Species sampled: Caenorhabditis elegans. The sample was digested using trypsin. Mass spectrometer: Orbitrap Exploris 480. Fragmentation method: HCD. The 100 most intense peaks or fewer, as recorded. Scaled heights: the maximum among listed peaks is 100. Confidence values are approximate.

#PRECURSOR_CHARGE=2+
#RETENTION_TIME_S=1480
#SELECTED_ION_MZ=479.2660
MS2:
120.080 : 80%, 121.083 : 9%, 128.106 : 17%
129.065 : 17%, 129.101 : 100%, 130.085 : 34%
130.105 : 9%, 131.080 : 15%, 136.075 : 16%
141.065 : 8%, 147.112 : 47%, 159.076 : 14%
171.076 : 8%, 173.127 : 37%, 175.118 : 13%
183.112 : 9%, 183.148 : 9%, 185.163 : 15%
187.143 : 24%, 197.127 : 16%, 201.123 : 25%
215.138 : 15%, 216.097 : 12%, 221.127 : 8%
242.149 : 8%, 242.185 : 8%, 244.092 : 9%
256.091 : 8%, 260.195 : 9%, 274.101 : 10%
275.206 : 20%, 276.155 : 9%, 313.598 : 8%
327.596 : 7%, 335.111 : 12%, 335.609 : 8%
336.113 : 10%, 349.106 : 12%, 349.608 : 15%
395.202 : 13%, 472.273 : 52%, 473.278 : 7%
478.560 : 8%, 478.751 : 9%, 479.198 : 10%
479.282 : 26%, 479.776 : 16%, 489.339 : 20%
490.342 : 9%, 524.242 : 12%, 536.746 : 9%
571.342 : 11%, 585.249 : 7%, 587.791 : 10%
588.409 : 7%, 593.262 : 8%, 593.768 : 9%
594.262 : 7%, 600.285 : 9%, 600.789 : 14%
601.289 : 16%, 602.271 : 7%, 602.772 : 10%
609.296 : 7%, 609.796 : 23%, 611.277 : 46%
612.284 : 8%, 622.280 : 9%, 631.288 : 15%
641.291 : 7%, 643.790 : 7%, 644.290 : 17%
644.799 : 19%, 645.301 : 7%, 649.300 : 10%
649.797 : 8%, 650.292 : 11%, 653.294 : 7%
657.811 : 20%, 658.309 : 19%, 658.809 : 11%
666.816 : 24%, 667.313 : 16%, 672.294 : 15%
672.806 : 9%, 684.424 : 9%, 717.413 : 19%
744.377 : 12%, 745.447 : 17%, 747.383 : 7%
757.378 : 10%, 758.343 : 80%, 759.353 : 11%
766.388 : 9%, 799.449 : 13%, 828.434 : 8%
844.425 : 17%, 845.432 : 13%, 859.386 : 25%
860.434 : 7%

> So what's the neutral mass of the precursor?
The calculation (m/z − 1.00728) × 2 returns 956.517 Da.

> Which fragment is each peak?
147.112 (y1 +K); 276.155 (y2 +E); 472.273 (y4 +PV); 571.342 (y5 +V); 684.424 (y6 +L); 799.449 (y7 +D); 159.076 (b2 +AS); 274.101 (b3 +D); 129.101 (y1-H2O); 130.085 (y1-NH3); 141.065 (b2-H2O); 256.091 (b3-H2O); 131.080 (a2); 130.105 (y1-H2O 13C); 473.278 (y4 13C)

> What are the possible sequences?
* ASDLVPVEK	99%

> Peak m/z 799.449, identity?
m/z 799.449 is due to y7, that is, the last 7 residues (DLVPVEK), charge 1+.

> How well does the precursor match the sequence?
Against the calculated m/z of 479.2662, the error is -0.4 ppm.

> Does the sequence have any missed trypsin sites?
Missed sites: 0.

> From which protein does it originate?
SNU (Yeast Small NUclear ribonucleoprotein associated) homolog (snu-66, O01524), residues 364 to 372.